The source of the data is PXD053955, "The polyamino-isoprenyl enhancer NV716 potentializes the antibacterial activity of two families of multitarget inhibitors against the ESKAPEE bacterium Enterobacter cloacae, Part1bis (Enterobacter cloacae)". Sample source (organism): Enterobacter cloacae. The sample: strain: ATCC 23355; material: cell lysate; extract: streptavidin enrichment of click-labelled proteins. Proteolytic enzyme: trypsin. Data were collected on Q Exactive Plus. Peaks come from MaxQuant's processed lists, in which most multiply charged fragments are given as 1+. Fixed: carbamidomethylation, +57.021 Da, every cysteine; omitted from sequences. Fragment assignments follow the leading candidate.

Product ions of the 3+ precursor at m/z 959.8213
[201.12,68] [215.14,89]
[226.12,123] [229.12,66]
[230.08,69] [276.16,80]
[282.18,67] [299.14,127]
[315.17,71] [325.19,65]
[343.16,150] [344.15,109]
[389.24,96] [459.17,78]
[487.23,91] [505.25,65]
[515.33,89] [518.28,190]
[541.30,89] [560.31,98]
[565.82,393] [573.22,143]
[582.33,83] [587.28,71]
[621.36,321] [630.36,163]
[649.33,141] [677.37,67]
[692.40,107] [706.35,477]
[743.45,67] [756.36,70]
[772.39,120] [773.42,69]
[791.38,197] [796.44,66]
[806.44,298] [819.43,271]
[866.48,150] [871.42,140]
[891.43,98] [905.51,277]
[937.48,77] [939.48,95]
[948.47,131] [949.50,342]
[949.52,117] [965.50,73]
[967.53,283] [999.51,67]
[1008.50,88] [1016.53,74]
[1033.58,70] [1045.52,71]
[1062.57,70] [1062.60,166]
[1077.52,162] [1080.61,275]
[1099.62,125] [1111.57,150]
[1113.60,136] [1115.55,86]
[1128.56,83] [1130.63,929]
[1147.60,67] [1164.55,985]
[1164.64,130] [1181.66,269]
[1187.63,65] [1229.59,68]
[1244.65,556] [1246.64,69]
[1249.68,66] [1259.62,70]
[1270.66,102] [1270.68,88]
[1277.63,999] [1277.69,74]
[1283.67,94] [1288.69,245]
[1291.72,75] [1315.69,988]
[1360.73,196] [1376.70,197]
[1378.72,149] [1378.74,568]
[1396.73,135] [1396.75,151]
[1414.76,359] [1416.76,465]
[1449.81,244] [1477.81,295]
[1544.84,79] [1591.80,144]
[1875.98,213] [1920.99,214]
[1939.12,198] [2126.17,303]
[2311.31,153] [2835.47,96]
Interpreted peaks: a1 at 201.12, y2 at 276.16, y3 at 389.24, y4 at 518.28, y5 at 649.33, y6 at 706.35, y7 at 819.43, y8 at 948.47, b18++ at 965.50, y9 at 1077.52, y10 at 1164.55, y11-H2O at 1259.62, y11 at 1277.63, y12 at 1376.70, y15 at 1591.80
Match: K(succ)AMLQDIATLTGGTVISEEIGMELEK
How sure: low
Observed mass: 2876.442 Da